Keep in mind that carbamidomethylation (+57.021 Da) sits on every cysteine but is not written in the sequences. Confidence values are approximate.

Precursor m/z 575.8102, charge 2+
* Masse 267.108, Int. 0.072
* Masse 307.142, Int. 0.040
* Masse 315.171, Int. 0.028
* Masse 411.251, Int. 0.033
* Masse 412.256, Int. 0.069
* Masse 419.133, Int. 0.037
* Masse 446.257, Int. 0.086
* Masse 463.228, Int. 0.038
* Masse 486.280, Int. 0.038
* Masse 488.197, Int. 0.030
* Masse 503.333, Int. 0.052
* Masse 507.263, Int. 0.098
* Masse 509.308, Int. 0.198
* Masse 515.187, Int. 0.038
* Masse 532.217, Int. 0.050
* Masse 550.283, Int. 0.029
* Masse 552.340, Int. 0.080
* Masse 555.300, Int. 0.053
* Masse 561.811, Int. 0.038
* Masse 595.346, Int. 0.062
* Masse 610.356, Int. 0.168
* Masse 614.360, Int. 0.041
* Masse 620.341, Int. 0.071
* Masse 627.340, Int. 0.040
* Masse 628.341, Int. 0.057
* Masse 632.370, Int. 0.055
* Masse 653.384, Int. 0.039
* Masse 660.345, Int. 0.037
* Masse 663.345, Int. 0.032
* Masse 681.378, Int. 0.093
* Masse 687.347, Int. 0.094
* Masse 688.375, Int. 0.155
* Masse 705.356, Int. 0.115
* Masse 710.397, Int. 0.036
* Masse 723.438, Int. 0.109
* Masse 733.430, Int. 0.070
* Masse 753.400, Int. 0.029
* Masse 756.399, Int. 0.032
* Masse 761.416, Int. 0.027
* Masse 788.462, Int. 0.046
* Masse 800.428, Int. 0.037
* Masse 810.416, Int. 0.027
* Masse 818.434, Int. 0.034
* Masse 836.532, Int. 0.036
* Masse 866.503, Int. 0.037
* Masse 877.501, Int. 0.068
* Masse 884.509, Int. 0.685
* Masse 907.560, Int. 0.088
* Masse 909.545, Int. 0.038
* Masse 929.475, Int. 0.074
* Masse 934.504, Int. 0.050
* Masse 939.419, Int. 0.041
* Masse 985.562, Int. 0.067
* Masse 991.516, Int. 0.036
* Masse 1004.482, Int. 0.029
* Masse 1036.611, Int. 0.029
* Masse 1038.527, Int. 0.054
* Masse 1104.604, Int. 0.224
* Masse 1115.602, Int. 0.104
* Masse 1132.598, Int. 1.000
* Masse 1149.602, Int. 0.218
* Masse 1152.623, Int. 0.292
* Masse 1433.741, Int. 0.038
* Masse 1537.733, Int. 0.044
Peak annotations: 446.257 = y4; 688.375 = y6 +LE; 884.509 = y8 +PV; 985.562 = y9 +T; 267.108 = b2 +[Formyl]-HT; 463.228 = b4 +PV; 705.356 = b6 +LE; 818.434 = b7 +L; 315.171 = y3-H2O; 866.503 = y8-H2O; 687.347 = b6-H2O; 800.428 = b7-H2O; 929.475 = b8-H2O; 552.340 = PVLEL internal; 681.378 = PVLELE internal
Candidate sequences:
1) [Formyl]-HTPVLELEGK - fairly confident
Modified residues: formylation on the N-terminus
Error: +2.5 ppm
From protein: Adenylyl cyclase-associated protein 2 (Cap2, Q9CYT6)
Protein positions: 320-329
Taxon: Mus musculus
Precursor neutral mass: 1149.606 Da
Order taken from the database: P3-V4, L5-E6, E8-K10

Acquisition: The sample is from Mus musculus. Sample conditions: extract: BONCAT-labelled protein enrichment (DBCO beads). The proteins were cleaved with trypsin. Recorded on timsTOF Pro.